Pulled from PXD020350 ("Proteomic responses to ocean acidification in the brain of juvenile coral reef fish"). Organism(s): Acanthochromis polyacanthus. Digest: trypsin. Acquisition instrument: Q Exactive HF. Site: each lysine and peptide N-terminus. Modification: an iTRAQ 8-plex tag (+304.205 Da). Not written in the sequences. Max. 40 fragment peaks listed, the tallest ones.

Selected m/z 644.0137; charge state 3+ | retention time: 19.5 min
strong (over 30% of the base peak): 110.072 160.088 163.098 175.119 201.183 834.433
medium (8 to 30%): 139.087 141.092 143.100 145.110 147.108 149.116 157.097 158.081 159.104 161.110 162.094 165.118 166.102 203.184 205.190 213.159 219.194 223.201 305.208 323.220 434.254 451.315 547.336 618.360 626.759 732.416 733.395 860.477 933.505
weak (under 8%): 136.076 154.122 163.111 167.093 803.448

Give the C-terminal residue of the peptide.
R, arginine.

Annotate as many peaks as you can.
175.119: y1 | 618.360: y6 | 733.395: y7 | 834.433: y8 | 933.505: y9 | 434.254: b1 | 547.336: b2 | 732.416: b4 | 803.448: b5 | 860.477: b6 | 110.072: imm. H

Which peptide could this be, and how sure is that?
* ELANAGHVTDATLSAR	0.99

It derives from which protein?
E3 ubiquitin-protein ligase HUWE1 (A0A3Q1G563), residues 903 to 918.